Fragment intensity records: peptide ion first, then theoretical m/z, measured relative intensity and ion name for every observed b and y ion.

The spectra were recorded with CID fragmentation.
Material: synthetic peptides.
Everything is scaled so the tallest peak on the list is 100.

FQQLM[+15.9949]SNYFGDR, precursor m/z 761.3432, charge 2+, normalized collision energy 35
276.13	28	b2+
290.15	5	y2+
347.17	25	y3+
404.19	34	b3+
494.24	66	y4+
517.28	18	b4+
623.78	42	y10++
657.30	38	y5+
664.31	52	b5+
687.81	11	y11++
771.34	34	y6+
858.37	98	y7+
865.39	14	b7+
1005.41	89	y8+
1028.45	22	b8+
1118.49	49	y9+
1175.52	11	b9+
1246.55	100	y10+
1347.57	9	b11+

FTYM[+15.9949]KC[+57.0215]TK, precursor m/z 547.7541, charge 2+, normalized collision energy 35
248.16	14	y2+
249.12	29	b2+
408.19	33	y3+
412.19	10	b3+
423.70	100	y6++
474.22	76	y7++
536.29	52	y4+
559.22	5	b4+
683.32	24	y5+
687.32	14	b5+
846.38	71	y6+
847.35	48	b6+
947.43	5	y7+
948.40	19	b7+

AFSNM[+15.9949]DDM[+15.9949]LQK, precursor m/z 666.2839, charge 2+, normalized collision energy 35
219.11	6	b2+
275.17	6	y2+
306.14	5	b3+
388.26	12	y3+
420.19	2	b4+
456.69	4	y7++
513.72	19	y8++
535.29	16	y4+
557.23	100	y9++
567.22	26	b5+
630.77	21	y10++
650.32	19	y5+
682.25	6	b6+
765.34	35	y6+
797.28	8	b7+
912.38	22	y7+
944.31	6	b8+
1026.42	19	y8+
1057.40	9	b9+
1113.46	41	y9+
1185.46	26	b10+

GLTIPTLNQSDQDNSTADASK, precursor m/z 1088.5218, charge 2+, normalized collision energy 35
385.24	1	b4+
420.21	2	y4+
482.30	1	b5+
491.25	2	y5+
592.29	2	y6+
679.33	4	y7+
696.43	2	b7+
793.37	8	y8+
810.47	2	b8+
896.40	100	y17++
908.40	5	y9+
938.53	4	b9+
952.95	17	y18++
1003.47	3	y19++
1025.56	4	b10+
1036.45	6	y10+
1060.01	2	y20++
1140.59	2	b11+
1151.48	4	y11+
1238.51	11	y12+
1268.65	1	b12+
1366.57	3	y13+
1383.68	3	b13+
1480.61	16	y14+
1593.70	3	y15+
1685.80	1	b16+
1694.75	2	y16+
1756.83	1	b17+
1791.80	27	y17+
1871.86	2	b18+

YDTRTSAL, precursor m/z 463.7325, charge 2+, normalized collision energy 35
132.10	5	y1+
203.14	20	y2+
279.10	43	b2+
290.17	3	y3+
362.67	3	b6++
380.15	11	b3+
391.22	12	y4+
398.19	33	b7++
536.25	19	b4+
547.32	9	y5+
637.29	10	b5+
648.37	100	y6+
724.33	30	b6+
763.39	19	y7+
795.36	95	b7+